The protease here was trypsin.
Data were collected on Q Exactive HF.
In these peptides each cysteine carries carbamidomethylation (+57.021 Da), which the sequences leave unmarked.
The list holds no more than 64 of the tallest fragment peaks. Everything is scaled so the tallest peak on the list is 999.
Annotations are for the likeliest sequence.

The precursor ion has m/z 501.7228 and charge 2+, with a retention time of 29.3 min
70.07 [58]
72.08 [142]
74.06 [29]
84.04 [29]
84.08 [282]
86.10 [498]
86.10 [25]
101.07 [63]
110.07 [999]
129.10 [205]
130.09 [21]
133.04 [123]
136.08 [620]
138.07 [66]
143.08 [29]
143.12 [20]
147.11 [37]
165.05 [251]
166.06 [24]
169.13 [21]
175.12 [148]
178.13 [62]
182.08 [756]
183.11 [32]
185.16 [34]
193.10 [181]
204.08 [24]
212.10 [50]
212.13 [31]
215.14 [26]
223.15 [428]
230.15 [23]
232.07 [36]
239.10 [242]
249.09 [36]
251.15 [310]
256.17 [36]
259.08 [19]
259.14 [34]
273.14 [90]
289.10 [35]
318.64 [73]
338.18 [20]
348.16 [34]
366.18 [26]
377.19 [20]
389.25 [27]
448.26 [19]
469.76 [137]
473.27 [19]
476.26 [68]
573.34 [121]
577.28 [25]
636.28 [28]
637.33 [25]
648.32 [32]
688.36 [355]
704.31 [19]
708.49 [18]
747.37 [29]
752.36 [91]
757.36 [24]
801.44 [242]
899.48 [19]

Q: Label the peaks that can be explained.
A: imm. V at 72.08, imm. T at 74.06, imm. K-NH3 at 84.08, imm. C(cam) at 133.04, imm. Y at 136.08, y1 at 182.08, b2 at 230.15, y2 at 239.10, internal-CAG at 289.10, b5^2+ at 318.64, internal-TM(ox)V at 348.16, b3 at 377.19, a4 at 448.26, b4 at 476.26, b5 at 636.28, b8-CH4SO at 757.36

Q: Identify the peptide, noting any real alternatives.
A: KTM(ox)VCAGGY (firm)